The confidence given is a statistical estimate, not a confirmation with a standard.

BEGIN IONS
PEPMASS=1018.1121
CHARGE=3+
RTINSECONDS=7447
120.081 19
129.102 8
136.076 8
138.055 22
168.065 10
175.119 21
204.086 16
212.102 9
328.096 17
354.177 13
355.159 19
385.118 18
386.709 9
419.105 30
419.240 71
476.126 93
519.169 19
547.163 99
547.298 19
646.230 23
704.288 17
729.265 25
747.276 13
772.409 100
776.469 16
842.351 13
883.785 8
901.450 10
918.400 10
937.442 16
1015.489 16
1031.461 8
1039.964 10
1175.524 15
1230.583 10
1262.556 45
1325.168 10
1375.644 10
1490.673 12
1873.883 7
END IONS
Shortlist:
- [Gln->pyro-Glu]-QC[Carbamidomethyl]M[Oxidation]GAVTLNPAADSFDISC[Carbamidomethyl]NEPGAQPFR (confidence 0.99)
Modifications: cyclisation to pyroglutamate on the N-terminus, carbamidomethylation on C2, oxidation on M3 and carbamidomethylation on C19 | Mass error: -0.5 ppm | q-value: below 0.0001 | From protein: Cathelicidin antimicrobial peptide (Camp, P51437) | Residues: 104-131 | Taxon: Mus musculus | Precursor neutral mass: 3051.314 Da | Order not fixed by the main ion series: Q1-M3, L8-N9, P10-F15, P22-A24, P26-F27
Peak identities: 120.081 imm F | 175.119 y1 | 212.102 NP internal | 354.177 NPAA internal | 355.159 PAAD internal | 386.709 y7++ | 419.105 b3 | 419.240 y3 | 476.126 b4 | 519.169 a5 | 547.163 b5 | 547.298 y4 | 646.230 b6 | 729.265 b7-H2O | 747.276 b7 | 772.409 y7 | 842.351 b8-H2O | 901.450 y8 | 1015.489 y9 | 1039.964 y19++ | 1175.524 y10 | 1262.556 y11 | 1375.644 y12 | 1490.673 y13

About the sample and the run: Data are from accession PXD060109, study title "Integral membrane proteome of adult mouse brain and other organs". The specimen is from Mus musculus. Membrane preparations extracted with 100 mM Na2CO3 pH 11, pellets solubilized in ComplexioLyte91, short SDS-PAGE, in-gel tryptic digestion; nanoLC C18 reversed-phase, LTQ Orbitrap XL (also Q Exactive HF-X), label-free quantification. Conditions of this sample: genotype: wild type; material: lung; extract: integral membrane fraction (carbonate-extracted); time: adult. Cleaved with trypsin.